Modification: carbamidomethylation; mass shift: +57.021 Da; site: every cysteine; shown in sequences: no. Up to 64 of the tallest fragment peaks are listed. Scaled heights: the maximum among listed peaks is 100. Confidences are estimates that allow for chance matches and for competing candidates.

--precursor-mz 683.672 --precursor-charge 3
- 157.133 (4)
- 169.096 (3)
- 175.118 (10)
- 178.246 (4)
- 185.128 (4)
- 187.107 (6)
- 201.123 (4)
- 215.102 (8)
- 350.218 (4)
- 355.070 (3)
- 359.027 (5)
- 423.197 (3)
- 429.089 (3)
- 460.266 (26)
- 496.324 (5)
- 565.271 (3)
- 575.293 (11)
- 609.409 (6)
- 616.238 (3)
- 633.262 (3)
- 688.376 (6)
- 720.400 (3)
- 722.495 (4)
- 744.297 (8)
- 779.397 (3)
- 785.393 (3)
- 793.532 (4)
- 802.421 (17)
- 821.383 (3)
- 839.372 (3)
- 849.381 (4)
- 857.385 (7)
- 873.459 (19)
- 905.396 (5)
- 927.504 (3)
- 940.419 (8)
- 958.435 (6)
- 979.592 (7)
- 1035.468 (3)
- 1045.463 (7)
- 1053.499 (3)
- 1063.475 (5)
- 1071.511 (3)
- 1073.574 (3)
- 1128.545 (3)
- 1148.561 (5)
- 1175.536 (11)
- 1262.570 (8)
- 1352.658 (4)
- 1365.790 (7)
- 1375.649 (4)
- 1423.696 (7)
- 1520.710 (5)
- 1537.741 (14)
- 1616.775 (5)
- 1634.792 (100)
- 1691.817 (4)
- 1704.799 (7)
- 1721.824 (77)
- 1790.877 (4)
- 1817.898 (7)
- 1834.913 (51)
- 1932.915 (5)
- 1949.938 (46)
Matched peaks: 175.118 (y1 +R), 460.266 (y3 +WV), 575.293 (y4 +D), 688.376 (y5 +L), 802.421 (y6 +N), 873.459 (y7 +A), 1073.574 (y9 +SL), 1352.658 (y12 +GE[Cation:Na]A), 1423.696 (y13 +A), 1537.741 (y14 +N), 1634.792 (y15 +P), 1721.824 (y16 +S), 1834.913 (y17 +I), 1949.938 (y18 +D), 215.102 (b2 +VD), 905.396 (b9), 1063.475 (b11 +AS), 785.393 (y6-NH3), 1520.710 (y14-NH3), 1616.775 (y15-H2O), 1704.799 (y16-NH3), 1817.898 (y17-NH3), 1932.915 (y18-NH3), 958.435 (b10-H2O), 1045.463 (b11-H2O), 187.107 (a2), 1035.468 (a11), 157.133 (LA-CO internal), 185.128 (LA internal), 201.123 (IS internal)
Candidates, best first: {"VDISPNAGEASLANLDWVR with a sodium ion in place of a proton (+21.982 Da) (unlocalised)": "90%"}
Observed mass: 2047.994 Da

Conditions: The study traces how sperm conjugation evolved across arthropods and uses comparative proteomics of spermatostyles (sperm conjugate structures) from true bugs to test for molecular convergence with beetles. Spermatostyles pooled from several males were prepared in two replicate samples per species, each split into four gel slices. Sample conditions: organism: Cuerna striata; material: spermatostyles (pooled from several males); extract: SDS-PAGE gel slice, in-gel tryptic digest; fraction: gel slice 2. enzyme=trypsin. Note that the instrument was Orbitrap Fusion Lumos.